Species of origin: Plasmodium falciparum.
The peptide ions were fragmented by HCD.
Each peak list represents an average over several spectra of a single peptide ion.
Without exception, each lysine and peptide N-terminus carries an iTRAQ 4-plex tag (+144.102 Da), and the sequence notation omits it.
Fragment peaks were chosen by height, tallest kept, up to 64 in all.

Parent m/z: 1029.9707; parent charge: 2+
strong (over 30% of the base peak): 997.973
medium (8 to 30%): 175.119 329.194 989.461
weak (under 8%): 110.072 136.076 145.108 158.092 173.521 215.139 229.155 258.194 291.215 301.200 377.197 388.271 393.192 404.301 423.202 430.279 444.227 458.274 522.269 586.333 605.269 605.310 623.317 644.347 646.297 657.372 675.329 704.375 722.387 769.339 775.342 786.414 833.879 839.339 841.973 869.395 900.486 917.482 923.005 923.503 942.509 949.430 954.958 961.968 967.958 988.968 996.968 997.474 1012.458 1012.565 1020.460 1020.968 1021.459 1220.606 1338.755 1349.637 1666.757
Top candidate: LAEQAERYDEMADAM[Oxidation]R [very high, 98%]
Theoretical neutral mass: 2057.9268 Da
Intensity explained: 68%
Cleavages seen: 11 of 15
Source protein: 14-3-3 protein I (14-3-3I, C0H4V6)
Peak labels:
- 175.119: y1
- 393.192: y3
- 839.339: y7
- 258.194: b1
- 458.274: b3
- 586.333: b4
- 657.372: b5
- 786.414: b6
- 942.509: b7
- 1220.606: b9
- 1349.637: b10
- 675.329: b10++
- 1666.757: b13
- 833.879: b13++
- 869.395: b14++
- 158.092: y1-NH3
- 329.194: y3-CH4SO
- 444.227: y4-CH4SO
- 646.297: y6-CH4SO
- 775.342: y7-CH4SO
- 430.279: a3
- 997.973: precursor-CH4SO++
- 1020.968: precursor-H2O++
- 1021.459: precursor-NH3++
- 136.076: imm(Y)
- 145.108: cleaved tag